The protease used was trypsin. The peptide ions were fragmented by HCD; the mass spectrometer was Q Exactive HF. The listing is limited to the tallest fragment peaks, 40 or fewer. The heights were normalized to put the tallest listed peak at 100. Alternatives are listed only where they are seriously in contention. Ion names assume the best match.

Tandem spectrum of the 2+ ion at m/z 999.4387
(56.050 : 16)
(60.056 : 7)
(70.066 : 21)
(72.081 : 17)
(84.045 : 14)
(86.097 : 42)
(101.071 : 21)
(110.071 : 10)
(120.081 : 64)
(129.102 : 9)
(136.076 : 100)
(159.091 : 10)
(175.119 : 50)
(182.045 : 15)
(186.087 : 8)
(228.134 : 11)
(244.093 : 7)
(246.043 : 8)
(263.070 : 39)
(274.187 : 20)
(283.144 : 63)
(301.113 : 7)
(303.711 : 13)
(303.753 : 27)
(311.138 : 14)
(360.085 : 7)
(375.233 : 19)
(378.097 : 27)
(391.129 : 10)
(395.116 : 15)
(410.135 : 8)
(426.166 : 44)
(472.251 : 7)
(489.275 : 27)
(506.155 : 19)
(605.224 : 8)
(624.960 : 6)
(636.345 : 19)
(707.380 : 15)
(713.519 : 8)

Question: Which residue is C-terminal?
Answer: Arginine (R).

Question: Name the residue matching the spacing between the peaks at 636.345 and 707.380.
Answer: The distance between the peaks is 71.035, which fits the residue mass of alanine (A), 71.037.

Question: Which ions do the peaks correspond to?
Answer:
175.12: y1
274.19: y2
375.23: y3
489.28: y4
636.35: y5
707.38: y6
311.14: b2
426.17: b3
472.25: y4-17
283.14: a2
228.13: internal QV
244.09: internal DQ
263.07: internal DM(+15.99)
301.11: internal NDA
378.10: internal DM(+15.99)D
391.13: internal M(+15.99)DQ
410.14: internal FDM(+15.99)
506.16: internal DM(+15.99)DQ
72.08: imm V
84.05: imm Q-17
101.07: imm Q
120.08: imm F
136.08: imm Y

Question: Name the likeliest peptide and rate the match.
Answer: YFDM(+15.99)DQVFNDAFNTVR, firm